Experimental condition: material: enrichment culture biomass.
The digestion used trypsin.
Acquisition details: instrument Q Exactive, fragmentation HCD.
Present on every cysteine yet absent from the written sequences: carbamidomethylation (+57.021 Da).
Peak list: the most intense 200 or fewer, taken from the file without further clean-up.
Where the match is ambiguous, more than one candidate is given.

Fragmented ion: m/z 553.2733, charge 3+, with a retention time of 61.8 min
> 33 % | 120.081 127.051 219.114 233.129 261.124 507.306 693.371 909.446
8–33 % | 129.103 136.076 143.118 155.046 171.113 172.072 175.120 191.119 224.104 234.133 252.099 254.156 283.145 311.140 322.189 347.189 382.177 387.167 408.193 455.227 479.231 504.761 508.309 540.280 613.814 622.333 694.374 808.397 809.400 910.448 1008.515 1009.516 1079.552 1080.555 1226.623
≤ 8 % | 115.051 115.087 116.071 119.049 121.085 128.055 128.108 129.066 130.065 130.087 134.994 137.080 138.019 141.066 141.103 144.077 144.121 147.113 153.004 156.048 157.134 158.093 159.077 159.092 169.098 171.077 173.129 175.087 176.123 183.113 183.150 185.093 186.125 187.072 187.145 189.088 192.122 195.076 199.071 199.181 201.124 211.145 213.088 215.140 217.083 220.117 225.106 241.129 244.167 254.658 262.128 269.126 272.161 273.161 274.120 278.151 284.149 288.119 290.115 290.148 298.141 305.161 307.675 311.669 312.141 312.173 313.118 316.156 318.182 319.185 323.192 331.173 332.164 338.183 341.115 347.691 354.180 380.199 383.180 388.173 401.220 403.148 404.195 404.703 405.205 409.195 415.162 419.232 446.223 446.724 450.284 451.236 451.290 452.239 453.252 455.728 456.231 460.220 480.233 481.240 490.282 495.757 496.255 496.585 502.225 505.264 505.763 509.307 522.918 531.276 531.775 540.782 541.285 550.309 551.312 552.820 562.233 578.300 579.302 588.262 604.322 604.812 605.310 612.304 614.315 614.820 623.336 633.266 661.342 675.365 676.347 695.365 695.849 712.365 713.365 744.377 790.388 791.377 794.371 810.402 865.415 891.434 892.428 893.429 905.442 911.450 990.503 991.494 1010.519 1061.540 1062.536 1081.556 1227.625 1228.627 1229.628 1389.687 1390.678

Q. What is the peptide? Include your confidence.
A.
1. GNPYFAVTDADGKFR (99%)

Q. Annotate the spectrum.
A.
* 175.120 = y1
* 322.189 = y2
* 450.284 = y3
* 507.306 = y4
* 254.156 = y4^2
* 622.333 = y5
* 311.669 = y5^2
* 693.371 = y6
* 347.189 = y6^2
* 808.397 = y7
* 404.703 = y7^2
* 909.446 = y8
* 455.227 = y8^2
* 1008.515 = y9
* 504.761 = y9^2
* 1079.552 = y10
* 540.280 = y10^2
* 1226.623 = y11
* 613.814 = y11^2
* 1389.687 = y12
* 172.072 = b2
* 269.126 = b3
* 158.093 = y1-17
* 305.161 = y2-17
* 490.282 = y4-17
* 604.322 = y5-18
* 605.310 = y5-17
* 675.365 = y6-18
* 676.347 = y6-17
* 338.183 = y6-18^2
* 790.388 = y7-18
* 791.377 = y7-17
* 891.434 = y8-18
* 446.223 = y8-18^2
* 990.503 = y9-18
* 991.494 = y9-17
* 495.757 = y9-18^2
* 1061.540 = y10-18
* 531.276 = y10-18^2
* 604.812 = y11-18^2
* 155.046 = b2-17
* 252.099 = b3-17
* 415.162 = b4-17
* 562.233 = b5-17
* 633.266 = b6-17
* 144.077 = a2
* 241.129 = a3
* 143.118 = int AV-28
* 159.077 = int DA-28
* 171.113 = int AV
* 173.129 = int VT-28
* 183.113 = int VT-18
* 186.125 = int GK
* 187.072 = int DA
* 189.088 = int TD-28
* 191.119 = int FA-28
* 199.071 = int TD-18
* 201.124 = int VT
* 217.083 = int TD
* 219.114 = int FA
* 233.129 = int PY-28
* 261.124 = int PY
* 272.161 = int AVT
* 283.145 = int YF-28
* 288.119 = int TDA
* 311.140 = int YF
* 318.182 = int FAV
* 382.177 = int YFA
* 403.148 = int TDAD
* 408.193 = int PYF
* 419.232 = int FAVT
* 479.231 = int PYFA
* 578.300 = int PYFAV
* 120.081 = immonium F
* 136.076 = immonium Y
* 121.085 = immonium F isotope
* 137.080 = immonium Y isotope
* 144.121 = int AV-28 isotope
* 156.048 = b2-17 isotope
* 176.123 = y1 isotope
* 192.122 = int FA-28 isotope
* 220.117 = int FA isotope
* 234.133 = int PY-28 isotope
* 254.658 = y4^2 isotope
* 262.128 = int PY isotope
* 284.149 = int YF-28 isotope
* 312.141 = int YF isotope
* 312.173 = y5^2 isotope
* 319.185 = int FAV isotope
* 323.192 = y2 isotope
* 347.691 = y6^2 isotope
* 383.180 = int YFA isotope
* 405.205 = y7^2 isotope
* 409.195 = int PYF isotope
* 446.724 = y8-18^2 isotope
* 451.290 = y3 isotope
* 455.728 = y8^2 isotope
* 456.231 = y8^2 2nd isotope
* 480.233 = int PYFA isotope
* 481.240 = int PYFA 2nd isotope
* 496.255 = y9-18^2 isotope
* 505.264 = y9^2 isotope
* 505.763 = y9^2 2nd isotope
* 508.309 = y4 isotope
* 531.775 = y10-18^2 isotope
* 540.782 = y10^2 isotope
* 541.285 = y10^2 2nd isotope
* 579.302 = int PYFAV isotope
* 614.315 = y11^2 isotope
* 614.820 = y11^2 2nd isotope
* 623.336 = y5 isotope
* 694.374 = y6 isotope
* 809.400 = y7 isotope
* 810.402 = y7 2nd isotope
* 910.448 = y8 isotope
* 911.450 = y8 2nd isotope
* 1009.516 = y9 isotope
* 1010.519 = y9 2nd isotope
* 1062.536 = y10-18 isotope
* 1080.555 = y10 isotope
* 1081.556 = y10 2nd isotope
* 1227.625 = y11 isotope
* 1228.627 = y11 2nd isotope
* 1229.628 = y11 3rd isotope